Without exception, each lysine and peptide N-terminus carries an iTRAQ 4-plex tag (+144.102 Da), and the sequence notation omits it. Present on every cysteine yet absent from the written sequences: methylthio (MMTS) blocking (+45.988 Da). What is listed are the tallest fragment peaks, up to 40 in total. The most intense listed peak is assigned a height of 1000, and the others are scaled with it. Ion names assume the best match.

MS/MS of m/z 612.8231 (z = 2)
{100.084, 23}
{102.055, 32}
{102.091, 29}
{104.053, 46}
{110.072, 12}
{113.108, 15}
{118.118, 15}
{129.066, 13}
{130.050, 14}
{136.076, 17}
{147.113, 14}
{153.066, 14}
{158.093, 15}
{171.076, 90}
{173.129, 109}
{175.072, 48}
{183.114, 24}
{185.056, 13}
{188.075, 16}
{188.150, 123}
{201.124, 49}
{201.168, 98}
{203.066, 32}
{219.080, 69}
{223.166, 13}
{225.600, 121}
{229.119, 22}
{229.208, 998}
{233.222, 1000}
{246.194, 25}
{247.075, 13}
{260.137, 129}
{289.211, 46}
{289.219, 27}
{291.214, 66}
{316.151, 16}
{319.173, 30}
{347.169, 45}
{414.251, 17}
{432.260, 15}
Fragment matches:
immonium E: 102.055
immonium M: 104.053
b1: 260.137
y1: 291.214
a2: 319.173
b2: 347.169
a3: 432.260
Call: DSLDMEVK - 90%
Calculated monoisotopic mass: 1223.6311 Da; Backbone bonds with an ion: 3 of 7; Source protein: Endophilin-A1 (Sh3gl2, Q62420); Taxon: Mus musculus; Observed mass: 1223.632 Da

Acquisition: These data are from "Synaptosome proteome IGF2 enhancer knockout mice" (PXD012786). The sample derives from Mus musculus. Sample conditions: strain: 129S1 background; material: striatal synaptosomes; itraq channels: wild type and Igf2 enhancer knockout striatum pools. Protease for the digest: trypsin. Instrument | Q Exactive.